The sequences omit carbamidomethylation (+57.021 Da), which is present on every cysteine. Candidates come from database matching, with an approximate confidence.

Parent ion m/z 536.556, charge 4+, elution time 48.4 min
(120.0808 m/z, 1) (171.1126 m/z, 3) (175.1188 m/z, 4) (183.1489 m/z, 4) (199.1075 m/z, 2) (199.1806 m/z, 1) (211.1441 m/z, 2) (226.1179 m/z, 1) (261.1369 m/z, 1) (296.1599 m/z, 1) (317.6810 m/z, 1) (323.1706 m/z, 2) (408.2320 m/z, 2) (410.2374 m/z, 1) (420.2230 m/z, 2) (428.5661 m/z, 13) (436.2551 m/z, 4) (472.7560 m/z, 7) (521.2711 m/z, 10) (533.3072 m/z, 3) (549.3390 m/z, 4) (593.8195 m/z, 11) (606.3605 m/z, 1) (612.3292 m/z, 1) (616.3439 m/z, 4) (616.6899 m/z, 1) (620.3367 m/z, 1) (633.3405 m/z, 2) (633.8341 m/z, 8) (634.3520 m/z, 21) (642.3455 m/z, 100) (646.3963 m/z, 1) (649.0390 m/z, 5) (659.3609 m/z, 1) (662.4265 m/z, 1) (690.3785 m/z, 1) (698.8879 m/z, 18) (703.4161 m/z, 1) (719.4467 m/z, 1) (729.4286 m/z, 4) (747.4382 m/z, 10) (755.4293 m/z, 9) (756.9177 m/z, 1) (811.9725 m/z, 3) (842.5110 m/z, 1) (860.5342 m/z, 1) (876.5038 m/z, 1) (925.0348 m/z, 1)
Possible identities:
  TPPPQILLPLEERVTHFR (99%)
PTMs: none
Molecular formula: C99H159N27O26
Cleavages seen: 11 of 17
Precursor neutral mass: 2142.195 Da
Annotated peaks:
- 120.0808: F immonium
- 171.1126: a2
- 175.1188: y1
- 183.1489: int(LP-CO)
- 199.1075: b2
- 211.1441: int(LP)
- 226.1179: int(PQ)
- 296.1599: b3
- 323.1706: int(PPQ)
- 408.2320: y6^2
- 420.2230: int(PPPQ)
- 428.5661: y10^3
- 436.2551: int(PPQI)
- 472.7560: y7^2
- 521.2711: b5
- 533.3072: int(PPPQI)
- 549.3390: int(PPQIL)
- 593.8195: y9^2
- 606.3605: a6
- 616.3439: b6-H2O
- 616.6899: y15^3
- 633.3405: y10-H2O^2
- 633.8341: y10-NH3^2
- 634.3520: b6
- 642.3455: y10^2
- 646.3963: int(PPPQIL)
- 649.0390: y16^3
- 659.3609: y5
- 662.4265: int(PPQILL)
- 690.3785: y11-NH3^2
- 698.8879: y11^2
- 719.4467: a7
- 729.4286: b7-H2O
- 747.4382: b7
- 755.4293: y12^2
- 811.9725: y13^2
- 842.5110: b8-H2O

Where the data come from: Sample details: run type: standard. These are HCD spectra. The peptides are synthetic standards.